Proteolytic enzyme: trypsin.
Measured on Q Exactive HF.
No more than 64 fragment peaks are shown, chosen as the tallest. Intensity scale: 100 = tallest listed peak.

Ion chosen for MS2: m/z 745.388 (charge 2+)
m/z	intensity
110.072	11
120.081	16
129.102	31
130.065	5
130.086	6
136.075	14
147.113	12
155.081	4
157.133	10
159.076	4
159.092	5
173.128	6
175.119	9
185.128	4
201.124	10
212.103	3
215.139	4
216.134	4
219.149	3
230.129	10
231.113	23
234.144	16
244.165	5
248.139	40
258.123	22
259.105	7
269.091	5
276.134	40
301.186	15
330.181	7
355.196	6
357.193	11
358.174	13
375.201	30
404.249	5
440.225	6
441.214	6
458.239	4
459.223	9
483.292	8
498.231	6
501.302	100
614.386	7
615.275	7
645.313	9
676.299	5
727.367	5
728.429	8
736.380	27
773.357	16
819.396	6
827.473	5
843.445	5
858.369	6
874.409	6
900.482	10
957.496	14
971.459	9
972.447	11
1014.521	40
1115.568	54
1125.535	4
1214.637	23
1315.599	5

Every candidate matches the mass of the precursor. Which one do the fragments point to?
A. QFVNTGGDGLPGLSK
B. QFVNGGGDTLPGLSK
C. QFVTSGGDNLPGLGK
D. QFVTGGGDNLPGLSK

D: QFVTGGGDNLPGLSK. Count the b and y ions that match: 11 for A, 9 for B, 6 for C and 13 for D.

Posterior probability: 99%
Labelled peaks:
* 120.081 = immonium F
* 129.102 = y1-H2O
* 130.086 = y1-NH3
* 147.113 = y1
* 155.081 = internal PG
* 159.076 = internal TG
* 173.128 = internal VT-CO
* 201.124 = internal VT
* 216.134 = y2-H2O
* 234.144 = y2
* 248.139 = a2
* 258.123 = b2-H2O
* 259.105 = b2-NH3
* 276.134 = b2
* 355.196 = internal PGLS
* 357.193 = b3-H2O
* 358.174 = b3-NH3
* 375.201 = b3
* 404.249 = y4
* 458.239 = b4-H2O
* 459.223 = b4-NH3
* 483.292 = y5-H2O
* 501.302 = y5
* 614.386 = y6
* 728.429 = y7
* 736.380 = precursor-H2O 2+
* 858.369 = b9-H2O
* 900.482 = y9
* 957.496 = y10
* 971.459 = b10-H2O
* 972.447 = b10-NH3
* 1014.521 = y11
* 1115.568 = y12
* 1125.535 = b12-H2O
* 1214.637 = y13